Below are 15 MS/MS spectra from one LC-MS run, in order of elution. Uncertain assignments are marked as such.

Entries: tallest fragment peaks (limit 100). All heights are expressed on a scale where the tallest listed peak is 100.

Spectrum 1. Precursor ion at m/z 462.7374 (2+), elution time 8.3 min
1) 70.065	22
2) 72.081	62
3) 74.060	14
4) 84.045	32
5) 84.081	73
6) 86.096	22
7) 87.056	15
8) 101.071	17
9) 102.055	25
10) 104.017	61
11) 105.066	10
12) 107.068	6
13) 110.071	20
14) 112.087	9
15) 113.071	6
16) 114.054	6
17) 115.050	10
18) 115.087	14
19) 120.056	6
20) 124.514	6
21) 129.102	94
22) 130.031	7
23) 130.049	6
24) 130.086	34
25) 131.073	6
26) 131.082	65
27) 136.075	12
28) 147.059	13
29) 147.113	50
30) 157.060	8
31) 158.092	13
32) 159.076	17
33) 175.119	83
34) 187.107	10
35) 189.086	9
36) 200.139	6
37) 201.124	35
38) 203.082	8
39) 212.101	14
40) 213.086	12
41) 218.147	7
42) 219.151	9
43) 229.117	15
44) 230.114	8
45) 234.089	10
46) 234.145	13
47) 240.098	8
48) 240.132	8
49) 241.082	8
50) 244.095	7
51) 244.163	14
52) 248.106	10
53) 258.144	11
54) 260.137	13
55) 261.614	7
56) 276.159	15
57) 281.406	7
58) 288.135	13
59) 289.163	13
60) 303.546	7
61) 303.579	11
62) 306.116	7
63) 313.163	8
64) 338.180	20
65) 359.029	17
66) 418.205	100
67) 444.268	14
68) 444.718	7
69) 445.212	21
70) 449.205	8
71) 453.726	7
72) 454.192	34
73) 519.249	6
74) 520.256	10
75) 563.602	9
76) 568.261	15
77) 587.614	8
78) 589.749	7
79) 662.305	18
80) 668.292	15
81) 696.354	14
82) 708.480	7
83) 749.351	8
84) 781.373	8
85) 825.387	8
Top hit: VEKYEEK (70%); alternatively none of these (30%)
Assignments: 129.102 y1-H2O, 84.081 imm. K-NH3, 72.081 imm. V, 147.113 y1, 201.124 a2, 130.086 y1-NH3, 84.045 imm. E-H2O, 102.055 imm. E, 276.159 y2, 568.261 y4, 229.117 b2, 696.354 y5, 136.075 imm. Y, 258.144 y2-H2O, 825.387 y6, 453.726 prec-H2O 2+

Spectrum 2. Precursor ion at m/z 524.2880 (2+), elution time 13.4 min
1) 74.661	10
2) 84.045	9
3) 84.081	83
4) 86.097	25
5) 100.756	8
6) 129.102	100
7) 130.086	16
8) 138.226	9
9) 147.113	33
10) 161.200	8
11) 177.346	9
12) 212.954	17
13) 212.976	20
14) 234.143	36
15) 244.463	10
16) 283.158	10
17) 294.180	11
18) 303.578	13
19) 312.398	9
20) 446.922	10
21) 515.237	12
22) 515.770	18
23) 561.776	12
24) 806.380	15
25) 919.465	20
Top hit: KLENDTISK (90%)
Mods: none | Formula: C44H78N12O17 | Matched intensity: 68%
Assignments: 129.102 y1-H2O, 84.081 imm. K-NH3, 234.143 y2, 147.113 y1, 86.097 imm. L/I, 919.465 y8, 515.770 prec-NH3 2+, 130.086 y1-NH3, 806.380 y7, 84.045 imm. E-H2O

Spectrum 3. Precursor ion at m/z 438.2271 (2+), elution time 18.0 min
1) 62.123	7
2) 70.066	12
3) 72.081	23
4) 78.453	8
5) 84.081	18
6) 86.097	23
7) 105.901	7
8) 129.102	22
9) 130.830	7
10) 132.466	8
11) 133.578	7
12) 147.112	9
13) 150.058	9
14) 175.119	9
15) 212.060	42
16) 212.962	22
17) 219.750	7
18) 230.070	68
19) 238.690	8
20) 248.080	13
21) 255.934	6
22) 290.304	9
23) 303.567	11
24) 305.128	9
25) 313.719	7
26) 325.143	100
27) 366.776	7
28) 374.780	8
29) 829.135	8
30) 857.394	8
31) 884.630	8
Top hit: not identified

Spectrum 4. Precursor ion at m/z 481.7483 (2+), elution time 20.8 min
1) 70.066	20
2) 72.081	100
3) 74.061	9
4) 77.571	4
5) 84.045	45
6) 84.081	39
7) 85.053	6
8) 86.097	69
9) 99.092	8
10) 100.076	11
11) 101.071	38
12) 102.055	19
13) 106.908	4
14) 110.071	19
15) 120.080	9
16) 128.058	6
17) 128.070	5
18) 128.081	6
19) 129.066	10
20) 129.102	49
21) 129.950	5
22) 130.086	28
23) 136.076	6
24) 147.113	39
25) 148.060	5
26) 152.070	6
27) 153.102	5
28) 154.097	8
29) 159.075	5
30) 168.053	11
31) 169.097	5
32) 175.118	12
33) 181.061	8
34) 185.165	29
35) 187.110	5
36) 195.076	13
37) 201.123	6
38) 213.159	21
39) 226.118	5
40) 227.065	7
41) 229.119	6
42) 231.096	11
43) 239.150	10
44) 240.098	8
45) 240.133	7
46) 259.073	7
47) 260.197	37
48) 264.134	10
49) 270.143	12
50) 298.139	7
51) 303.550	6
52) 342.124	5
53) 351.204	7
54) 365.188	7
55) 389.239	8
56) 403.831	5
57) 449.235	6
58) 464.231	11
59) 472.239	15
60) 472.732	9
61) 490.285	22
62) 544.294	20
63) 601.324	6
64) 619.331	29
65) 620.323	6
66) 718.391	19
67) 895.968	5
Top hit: unknown

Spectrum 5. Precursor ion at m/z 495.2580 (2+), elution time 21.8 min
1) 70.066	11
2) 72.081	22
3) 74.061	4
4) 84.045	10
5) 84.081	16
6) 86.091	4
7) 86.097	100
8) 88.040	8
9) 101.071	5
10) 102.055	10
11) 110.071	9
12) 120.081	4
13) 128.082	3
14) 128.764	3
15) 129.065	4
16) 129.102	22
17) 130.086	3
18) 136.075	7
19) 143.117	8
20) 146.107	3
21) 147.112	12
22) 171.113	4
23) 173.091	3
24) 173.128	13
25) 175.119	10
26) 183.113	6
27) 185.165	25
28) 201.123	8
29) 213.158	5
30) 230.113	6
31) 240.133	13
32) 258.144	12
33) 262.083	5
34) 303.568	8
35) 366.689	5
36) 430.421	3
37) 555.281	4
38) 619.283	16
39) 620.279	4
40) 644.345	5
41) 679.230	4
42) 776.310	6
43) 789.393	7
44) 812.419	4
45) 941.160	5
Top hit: unknown

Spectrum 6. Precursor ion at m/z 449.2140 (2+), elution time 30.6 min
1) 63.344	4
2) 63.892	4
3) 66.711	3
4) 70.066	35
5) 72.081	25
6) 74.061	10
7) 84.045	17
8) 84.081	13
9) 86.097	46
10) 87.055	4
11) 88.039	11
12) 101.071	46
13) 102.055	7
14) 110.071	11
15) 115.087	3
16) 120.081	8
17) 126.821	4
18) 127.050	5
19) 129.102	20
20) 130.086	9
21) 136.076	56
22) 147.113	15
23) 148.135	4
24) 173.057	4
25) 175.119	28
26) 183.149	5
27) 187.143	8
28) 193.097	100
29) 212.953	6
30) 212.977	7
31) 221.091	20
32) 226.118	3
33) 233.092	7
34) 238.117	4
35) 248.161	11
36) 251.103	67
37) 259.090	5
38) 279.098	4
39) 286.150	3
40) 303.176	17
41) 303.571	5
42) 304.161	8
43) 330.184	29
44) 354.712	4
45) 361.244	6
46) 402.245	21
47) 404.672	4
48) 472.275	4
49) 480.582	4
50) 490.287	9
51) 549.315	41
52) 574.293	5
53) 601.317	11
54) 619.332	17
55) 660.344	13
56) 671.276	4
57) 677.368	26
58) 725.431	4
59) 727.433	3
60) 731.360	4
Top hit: DYEELTK (85%); alternatively none of these (15%)
Mods: none | Formula: C39H60N8O16 | Matched intensity: 38%
Assignments: 251.103 a2, 136.076 imm. Y, 86.097 imm. L/I, 129.102 y1-H2O, 84.045 imm. E-H2O, 619.332 y5, 147.113 y1, 84.081 imm. K-NH3, 601.317 y5-H2O, 248.161 y2, 88.039 a1, 74.061 imm. T, 130.086 y1-NH3, 490.287 y4, 102.055 imm. E, 361.244 y3, 279.098 b2, 472.275 y4-H2O

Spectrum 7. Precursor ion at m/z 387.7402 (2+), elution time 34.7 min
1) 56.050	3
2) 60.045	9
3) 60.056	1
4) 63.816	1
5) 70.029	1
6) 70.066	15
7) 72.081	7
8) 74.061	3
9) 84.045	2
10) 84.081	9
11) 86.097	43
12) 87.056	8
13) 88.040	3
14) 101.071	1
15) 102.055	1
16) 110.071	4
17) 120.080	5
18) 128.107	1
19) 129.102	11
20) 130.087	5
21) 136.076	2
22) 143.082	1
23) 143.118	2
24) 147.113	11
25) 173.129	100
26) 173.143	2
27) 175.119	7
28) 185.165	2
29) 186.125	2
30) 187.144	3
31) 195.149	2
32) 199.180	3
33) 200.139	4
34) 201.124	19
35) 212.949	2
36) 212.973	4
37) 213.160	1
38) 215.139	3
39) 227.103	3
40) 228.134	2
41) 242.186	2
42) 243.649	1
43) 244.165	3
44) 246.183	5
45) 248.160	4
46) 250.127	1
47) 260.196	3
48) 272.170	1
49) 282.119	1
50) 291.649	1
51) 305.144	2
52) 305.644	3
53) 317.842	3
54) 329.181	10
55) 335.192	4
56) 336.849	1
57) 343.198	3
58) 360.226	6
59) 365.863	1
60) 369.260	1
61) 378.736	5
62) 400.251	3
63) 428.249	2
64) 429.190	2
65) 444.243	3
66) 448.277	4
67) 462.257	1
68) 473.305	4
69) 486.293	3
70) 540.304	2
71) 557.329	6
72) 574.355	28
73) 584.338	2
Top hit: SLTLNVK (60%); alternatively SLINSLK (20%); alternatively none of these (20%)
More than one sequence is compatible with the scan.
Assignments, assuming the first: 173.129 a2, 86.097 imm. L/I, 574.355 y5, 201.124 b2, 147.113 y1, 129.102 y1-H2O, 329.181 internal TLN, 60.045 a1, 84.081 imm. K-NH3, 87.056 imm. N, 72.081 imm. V, 557.329 y5-NH3, 360.226 y3, 130.087 y1-NH3, 246.183 y2, 378.736 prec-H2O 2+, 200.139 internal LN-CO, 473.305 y4, 187.144 internal LT-CO, 215.139 internal LT, 74.061 imm. T, 343.198 y3-NH3, 428.249 internal TLNV, 228.134 internal LN

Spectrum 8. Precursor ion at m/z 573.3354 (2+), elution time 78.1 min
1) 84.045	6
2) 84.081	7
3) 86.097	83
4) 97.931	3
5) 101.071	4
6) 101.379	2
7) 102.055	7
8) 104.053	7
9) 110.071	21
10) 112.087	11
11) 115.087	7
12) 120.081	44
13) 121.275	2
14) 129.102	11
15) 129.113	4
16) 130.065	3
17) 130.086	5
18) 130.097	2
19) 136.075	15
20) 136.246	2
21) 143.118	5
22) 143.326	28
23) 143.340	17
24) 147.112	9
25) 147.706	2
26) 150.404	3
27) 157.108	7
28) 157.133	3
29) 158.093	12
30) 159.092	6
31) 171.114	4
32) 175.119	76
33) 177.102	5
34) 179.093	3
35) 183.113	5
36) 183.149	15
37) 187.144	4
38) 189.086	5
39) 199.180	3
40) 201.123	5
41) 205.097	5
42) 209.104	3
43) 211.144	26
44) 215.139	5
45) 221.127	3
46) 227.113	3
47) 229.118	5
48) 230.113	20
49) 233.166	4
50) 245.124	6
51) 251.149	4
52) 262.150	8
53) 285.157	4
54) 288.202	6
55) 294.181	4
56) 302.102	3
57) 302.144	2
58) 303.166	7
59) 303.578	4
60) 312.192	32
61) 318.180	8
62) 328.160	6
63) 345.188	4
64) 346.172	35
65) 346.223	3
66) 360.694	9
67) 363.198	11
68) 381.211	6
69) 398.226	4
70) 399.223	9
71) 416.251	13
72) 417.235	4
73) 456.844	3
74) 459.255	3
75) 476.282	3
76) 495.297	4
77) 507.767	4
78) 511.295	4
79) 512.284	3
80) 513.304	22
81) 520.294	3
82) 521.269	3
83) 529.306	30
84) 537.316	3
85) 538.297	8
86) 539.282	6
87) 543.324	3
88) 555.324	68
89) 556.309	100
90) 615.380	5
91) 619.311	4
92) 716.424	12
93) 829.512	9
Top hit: no confident match

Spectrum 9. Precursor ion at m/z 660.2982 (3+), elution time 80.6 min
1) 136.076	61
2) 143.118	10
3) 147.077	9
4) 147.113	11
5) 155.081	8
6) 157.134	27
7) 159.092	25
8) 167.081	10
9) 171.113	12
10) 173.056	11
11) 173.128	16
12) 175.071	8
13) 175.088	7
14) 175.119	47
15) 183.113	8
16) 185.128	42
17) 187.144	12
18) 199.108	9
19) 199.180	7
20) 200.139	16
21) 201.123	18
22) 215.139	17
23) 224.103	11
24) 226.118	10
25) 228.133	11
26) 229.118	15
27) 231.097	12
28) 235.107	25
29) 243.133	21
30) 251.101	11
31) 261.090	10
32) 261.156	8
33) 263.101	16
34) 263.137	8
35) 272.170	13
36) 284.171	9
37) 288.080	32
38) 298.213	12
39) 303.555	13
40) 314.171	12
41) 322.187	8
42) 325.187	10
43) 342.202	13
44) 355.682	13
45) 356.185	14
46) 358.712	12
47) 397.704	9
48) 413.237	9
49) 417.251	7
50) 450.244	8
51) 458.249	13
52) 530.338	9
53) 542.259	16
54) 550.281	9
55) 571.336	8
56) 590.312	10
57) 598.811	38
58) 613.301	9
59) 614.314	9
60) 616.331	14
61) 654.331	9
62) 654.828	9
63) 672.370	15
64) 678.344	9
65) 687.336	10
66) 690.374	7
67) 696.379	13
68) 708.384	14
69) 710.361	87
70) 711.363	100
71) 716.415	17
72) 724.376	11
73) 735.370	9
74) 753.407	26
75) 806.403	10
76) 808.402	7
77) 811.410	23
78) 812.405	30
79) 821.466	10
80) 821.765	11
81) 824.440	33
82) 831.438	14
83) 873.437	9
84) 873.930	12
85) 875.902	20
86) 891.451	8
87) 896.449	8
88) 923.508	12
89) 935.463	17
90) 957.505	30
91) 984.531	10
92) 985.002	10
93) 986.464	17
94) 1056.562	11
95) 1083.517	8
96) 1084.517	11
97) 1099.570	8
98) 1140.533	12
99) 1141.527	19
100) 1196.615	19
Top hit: unknown
Several fragments fit a peptide of similar m/z: IPNIYAIGDVVAGPMLAHK, charge 3, m/z 660.36; its peaks: 147.113 y1, 284.171 y2, 325.187 b3, 672.370 b6, 753.407 y7, 824.440 y8, 923.508 y9, 957.505 b9

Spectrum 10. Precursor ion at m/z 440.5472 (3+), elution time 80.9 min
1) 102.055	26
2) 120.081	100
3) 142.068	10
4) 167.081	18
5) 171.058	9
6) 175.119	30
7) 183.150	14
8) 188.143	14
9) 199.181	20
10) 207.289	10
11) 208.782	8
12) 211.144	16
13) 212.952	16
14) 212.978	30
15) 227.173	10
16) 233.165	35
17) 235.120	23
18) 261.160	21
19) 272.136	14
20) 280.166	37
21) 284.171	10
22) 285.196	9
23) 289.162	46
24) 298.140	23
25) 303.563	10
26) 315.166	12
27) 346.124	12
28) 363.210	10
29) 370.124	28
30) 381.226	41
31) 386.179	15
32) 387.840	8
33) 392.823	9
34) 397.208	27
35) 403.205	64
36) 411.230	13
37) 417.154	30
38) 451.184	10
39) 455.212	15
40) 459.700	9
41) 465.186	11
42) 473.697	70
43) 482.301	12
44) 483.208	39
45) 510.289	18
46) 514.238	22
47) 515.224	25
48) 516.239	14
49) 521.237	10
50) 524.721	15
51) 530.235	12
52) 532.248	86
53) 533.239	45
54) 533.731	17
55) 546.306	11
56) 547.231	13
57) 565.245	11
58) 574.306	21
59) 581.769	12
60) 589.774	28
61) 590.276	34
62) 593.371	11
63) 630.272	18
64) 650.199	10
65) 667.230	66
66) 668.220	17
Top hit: unassigned

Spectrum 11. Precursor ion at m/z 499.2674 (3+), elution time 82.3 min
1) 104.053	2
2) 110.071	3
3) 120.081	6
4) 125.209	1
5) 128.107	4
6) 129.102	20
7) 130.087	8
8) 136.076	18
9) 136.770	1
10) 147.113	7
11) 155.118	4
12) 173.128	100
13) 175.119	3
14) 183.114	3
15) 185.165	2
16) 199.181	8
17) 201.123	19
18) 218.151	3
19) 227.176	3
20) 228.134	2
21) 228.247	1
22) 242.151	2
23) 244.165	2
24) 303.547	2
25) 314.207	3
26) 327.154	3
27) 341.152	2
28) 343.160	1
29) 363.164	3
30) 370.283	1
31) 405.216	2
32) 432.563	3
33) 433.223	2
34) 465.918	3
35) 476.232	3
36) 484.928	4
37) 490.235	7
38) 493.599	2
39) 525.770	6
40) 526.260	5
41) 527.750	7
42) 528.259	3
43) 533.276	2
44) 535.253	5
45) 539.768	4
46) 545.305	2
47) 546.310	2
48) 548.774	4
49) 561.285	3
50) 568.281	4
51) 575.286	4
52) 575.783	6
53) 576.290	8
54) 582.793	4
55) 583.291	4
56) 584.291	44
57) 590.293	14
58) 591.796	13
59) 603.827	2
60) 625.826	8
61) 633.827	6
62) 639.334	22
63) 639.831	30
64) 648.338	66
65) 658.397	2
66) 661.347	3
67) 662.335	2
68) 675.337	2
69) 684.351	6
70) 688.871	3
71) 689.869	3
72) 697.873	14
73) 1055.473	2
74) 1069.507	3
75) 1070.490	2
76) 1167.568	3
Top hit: none found

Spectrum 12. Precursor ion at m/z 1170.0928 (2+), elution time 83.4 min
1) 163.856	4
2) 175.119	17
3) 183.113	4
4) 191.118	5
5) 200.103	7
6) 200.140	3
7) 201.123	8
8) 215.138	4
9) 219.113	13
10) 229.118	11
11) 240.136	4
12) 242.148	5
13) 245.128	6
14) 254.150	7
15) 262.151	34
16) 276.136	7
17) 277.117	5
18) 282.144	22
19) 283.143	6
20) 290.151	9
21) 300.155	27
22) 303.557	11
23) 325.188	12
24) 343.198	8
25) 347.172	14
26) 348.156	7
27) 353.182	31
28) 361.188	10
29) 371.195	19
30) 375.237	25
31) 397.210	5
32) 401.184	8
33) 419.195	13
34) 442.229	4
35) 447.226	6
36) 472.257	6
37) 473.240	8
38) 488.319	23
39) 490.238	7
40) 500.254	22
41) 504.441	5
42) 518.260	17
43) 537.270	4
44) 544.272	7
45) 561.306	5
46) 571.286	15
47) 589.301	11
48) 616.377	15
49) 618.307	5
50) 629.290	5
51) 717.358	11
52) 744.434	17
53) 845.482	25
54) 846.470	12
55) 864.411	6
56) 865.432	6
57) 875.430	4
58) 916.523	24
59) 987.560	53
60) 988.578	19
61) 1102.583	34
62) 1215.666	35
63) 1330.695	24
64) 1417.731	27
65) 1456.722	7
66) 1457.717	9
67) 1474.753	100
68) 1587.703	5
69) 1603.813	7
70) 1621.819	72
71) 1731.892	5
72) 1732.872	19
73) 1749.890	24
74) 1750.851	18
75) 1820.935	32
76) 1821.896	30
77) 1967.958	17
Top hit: no reliable match
Several fragments fit a peptide of similar m/z: EVAAFAQFGSDLDAATQQLLSR, charge 2, m/z 1169.59; its peaks: 175.119 y1, 229.118 b2, 262.151 y2, 300.155 b3, 371.195 b4, 375.237 y3, 488.319 y4, 518.260 b5, 589.301 b6, 616.377 y5, 717.358 b7, 744.434 y6, 845.482 y7, 916.523 y8, 987.560 y9, 1102.583 y10, 1215.666 y11, 1330.695 y12, 1417.731 y13, 1474.753 y14, 1621.819 y15

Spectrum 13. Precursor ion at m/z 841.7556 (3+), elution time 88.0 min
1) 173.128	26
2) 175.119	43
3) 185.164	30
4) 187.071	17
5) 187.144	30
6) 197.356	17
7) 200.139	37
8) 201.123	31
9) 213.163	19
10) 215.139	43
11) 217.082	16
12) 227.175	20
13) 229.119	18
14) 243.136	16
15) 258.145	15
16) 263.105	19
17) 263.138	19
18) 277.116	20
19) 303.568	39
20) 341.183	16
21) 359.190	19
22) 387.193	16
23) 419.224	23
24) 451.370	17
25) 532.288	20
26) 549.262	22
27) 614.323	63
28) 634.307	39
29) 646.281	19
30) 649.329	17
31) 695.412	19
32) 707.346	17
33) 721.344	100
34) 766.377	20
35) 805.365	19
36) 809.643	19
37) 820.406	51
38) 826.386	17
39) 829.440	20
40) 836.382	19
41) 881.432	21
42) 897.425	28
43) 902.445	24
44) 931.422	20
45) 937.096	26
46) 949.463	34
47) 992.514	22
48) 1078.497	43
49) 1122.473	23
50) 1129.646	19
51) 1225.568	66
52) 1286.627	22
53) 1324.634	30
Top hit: SAVTSLLDGLNQVFEEVSSQGGGTK (90%)
Mods: none | Formula: C107H175N29O41 | Matched intensity: 31%
Assignments: 721.344 y8, 1225.568 y12, 820.406 y9, 1078.497 y11, 634.307 y7, 949.463 y10, 1324.634 y13, 419.224 y5, 359.190 b4, 341.183 b4-H2O, 258.145 b3

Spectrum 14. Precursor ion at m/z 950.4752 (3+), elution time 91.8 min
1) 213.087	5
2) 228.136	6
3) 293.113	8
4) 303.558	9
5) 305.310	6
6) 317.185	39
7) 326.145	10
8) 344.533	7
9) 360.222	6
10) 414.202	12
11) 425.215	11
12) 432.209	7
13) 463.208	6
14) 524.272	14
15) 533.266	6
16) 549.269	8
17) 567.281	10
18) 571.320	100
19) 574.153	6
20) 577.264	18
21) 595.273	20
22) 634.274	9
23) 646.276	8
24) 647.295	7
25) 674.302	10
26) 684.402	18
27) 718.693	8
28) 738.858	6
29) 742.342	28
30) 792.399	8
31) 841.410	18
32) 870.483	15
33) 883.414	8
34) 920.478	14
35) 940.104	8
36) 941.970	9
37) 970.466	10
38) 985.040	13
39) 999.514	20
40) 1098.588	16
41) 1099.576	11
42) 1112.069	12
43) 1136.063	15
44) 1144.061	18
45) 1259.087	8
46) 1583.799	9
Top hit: no peptide assigned

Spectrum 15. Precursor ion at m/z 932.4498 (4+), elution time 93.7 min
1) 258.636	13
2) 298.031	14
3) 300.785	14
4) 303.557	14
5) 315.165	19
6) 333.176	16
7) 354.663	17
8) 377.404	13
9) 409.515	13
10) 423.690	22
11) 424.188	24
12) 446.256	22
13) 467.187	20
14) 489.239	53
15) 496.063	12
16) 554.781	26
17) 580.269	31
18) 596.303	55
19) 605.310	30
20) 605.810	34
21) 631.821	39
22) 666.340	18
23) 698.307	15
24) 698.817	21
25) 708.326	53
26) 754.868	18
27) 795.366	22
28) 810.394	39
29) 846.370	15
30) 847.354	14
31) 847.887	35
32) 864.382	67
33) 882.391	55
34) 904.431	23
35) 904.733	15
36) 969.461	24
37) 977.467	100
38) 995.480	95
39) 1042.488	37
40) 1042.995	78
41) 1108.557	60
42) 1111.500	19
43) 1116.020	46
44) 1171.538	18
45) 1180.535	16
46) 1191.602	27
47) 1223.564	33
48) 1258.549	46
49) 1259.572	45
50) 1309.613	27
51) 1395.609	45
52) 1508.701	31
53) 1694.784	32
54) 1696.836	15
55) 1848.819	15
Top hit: no confident match

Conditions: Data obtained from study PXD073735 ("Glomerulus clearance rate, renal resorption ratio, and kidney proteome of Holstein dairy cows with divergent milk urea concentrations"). The sample was prepared from Bos taurus. Recorded for this sample: strain: German Holstein; material: kidney cortex and medulla; medium: total mixed ration, 15% crude protein. The digest was prepared with trypsin. Acquisition was done on Q Exactive HF.